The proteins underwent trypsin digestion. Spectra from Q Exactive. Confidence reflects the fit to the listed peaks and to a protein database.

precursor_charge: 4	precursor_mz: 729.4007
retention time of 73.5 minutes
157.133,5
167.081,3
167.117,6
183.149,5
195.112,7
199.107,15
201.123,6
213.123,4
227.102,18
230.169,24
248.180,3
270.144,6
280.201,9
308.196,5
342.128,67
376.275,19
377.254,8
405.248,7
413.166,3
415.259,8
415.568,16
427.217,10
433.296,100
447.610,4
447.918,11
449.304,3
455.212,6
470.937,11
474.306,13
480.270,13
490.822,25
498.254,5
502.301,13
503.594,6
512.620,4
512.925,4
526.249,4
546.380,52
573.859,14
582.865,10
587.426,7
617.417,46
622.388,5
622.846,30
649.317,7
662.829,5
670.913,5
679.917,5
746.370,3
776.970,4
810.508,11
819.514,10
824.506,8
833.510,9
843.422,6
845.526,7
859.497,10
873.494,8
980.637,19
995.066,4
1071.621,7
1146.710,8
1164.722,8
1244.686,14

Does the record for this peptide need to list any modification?
Yes. To be listed: a TMT 6/10/11-plex tag on the N-terminus, a TMT 6/10/11-plex tag on K1, phosphorylation on T5, phosphorylation on S7 and a TMT 6/10/11-plex tag on K20.

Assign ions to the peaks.
- 376.275: y1
- 433.296: y2
- 546.380: y3
- 617.417: y4
- 845.526: y6
- 1071.621: y8
- 587.426: b1
- 449.304: b4(2+)
- 512.925: b9(3+)
- 980.637: b5-H3PO4
- 490.822: b5-H3PO4(2+)
- 1244.686: b7-H3PO4
- 622.846: b7-H3PO4(2+)
- 662.829: b7-H2O(2+)
- 873.494: b12-H3PO4(2+)
- 167.117: int PP-CO
- 195.112: int PP
- 199.107: int PE-CO
- 227.102: int PE
- 308.196: int PPI
- 342.128: int PED
- 405.248: int PPPI
- 455.212: int IPED
- 502.301: int PPPPI
- 526.249: int PEDIA
- 649.317: int PPIPED
- 230.169: tag ion

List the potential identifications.
[+229.1629]-K[+229.1629]GPRT[+79.9663]PS[+79.9663]PPPPIPEDIALGK[+229.1629]
Assignment confidence: 99%